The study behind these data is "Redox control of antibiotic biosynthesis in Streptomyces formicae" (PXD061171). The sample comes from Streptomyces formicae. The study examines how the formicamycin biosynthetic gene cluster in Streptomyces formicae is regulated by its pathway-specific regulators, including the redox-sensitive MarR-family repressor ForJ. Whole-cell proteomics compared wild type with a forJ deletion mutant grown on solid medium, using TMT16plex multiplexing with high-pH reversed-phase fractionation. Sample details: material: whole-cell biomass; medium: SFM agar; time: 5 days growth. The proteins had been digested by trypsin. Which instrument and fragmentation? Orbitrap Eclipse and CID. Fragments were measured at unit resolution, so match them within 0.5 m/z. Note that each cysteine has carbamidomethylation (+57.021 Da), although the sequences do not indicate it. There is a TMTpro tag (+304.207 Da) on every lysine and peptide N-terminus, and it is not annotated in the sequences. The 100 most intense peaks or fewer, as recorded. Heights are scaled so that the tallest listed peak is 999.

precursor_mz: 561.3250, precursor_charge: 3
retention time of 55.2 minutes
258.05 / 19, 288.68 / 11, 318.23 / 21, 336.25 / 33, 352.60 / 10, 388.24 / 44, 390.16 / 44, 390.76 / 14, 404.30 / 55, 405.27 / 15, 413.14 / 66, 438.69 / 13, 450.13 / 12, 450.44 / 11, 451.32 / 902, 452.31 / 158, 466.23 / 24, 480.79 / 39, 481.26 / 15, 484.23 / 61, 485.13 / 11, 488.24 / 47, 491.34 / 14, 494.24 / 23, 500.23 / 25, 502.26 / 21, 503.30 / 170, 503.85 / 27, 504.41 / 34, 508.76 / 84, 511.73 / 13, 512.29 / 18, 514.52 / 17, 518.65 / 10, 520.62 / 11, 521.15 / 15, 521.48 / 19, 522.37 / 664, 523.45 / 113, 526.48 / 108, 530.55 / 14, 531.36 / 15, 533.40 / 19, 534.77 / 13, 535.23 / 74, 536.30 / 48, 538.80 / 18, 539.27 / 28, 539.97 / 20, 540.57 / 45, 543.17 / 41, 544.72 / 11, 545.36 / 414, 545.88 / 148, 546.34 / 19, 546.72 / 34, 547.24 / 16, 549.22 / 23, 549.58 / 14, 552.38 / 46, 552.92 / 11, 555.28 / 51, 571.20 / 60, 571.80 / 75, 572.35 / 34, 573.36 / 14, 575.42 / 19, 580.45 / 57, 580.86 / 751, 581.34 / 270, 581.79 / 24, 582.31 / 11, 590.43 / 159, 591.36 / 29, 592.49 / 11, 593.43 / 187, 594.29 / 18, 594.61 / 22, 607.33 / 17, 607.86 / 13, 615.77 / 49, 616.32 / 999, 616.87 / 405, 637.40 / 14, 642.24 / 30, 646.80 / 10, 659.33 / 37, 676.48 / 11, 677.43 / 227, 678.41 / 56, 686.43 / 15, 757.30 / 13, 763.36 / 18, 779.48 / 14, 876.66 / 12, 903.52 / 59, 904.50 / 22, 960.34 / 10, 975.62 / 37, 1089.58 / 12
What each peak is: {"451.32": "y1 +K", "522.37": "y2 +A", "593.43": "y3 +A", "390.16": "y5^2 +GE", "503.30": "y7^2 +PE", "404.30": "b1 +V", "590.43": "b3 +SV", "677.43": "b4 +S", "903.52": "b6 +PE", "480.79": "b7^2 +G", "545.36": "b8^2 +E", "580.86": "b9^2 +A", "616.32": "b10^2 +A", "571.80": "b9-H2O^2", "405.27": "b1 M+1", "523.45": "y2 M+1", "591.36": "b3 M+1", "594.29": "y3 M+1", "678.41": "b4 M+1", "904.50": "b6 M+1"}
Peptide candidates: {"VSVSPEGEAAK": "very strong, 99%"}
Modifications: only the fixed ones | Formula: C61[13C]14H126N14[15N]4O24 | Share of listed intensity explained: 63% | Protein: Conserved membrane protein in copper uptake, YcnI (KY5_3980, A0A291QBQ3) | Termini: one end was not made by the enzyme | Residues the ladder does not order: S2-V3, P5-E6